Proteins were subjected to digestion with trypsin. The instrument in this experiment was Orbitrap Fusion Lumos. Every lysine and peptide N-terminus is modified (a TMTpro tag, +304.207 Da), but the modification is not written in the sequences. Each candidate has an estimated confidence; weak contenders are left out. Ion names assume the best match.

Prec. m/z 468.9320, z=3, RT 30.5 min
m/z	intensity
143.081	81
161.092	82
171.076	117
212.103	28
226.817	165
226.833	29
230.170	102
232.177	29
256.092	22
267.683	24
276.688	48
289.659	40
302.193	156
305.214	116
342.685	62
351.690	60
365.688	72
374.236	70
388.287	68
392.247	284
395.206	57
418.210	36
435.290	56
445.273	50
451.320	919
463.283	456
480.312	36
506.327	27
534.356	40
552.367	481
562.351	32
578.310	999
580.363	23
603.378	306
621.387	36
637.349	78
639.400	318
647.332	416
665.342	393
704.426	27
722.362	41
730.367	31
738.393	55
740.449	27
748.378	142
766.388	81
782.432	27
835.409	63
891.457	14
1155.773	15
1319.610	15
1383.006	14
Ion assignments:
451.32	y1
552.37	y2
276.69	y2++
639.40	y3
740.45	y4
392.25	b1
463.28	b2
578.31	b3
665.34	b4
766.39	b5
534.36	y2-H2O
267.68	y2-H2O++
621.39	y3-H2O
445.27	b2-H2O
647.33	b4-H2O
748.38	b5-H2O
835.41	b6-H2O
435.29	a2
637.35	a4
738.39	a5
305.21	cleaved tag
Call: SADSTSTK
Posterior probability: 0.99
PTMs: only the fixed ones
Molecular formula: C46[13C]14H103N11[15N]4O22
Calculated monoisotopic mass: 1403.7753 Da
Precursor mass error: -0.8 ppm
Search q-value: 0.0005
Precursor neutral mass: 1403.774 Da
Residues whose order the peaks leave open: none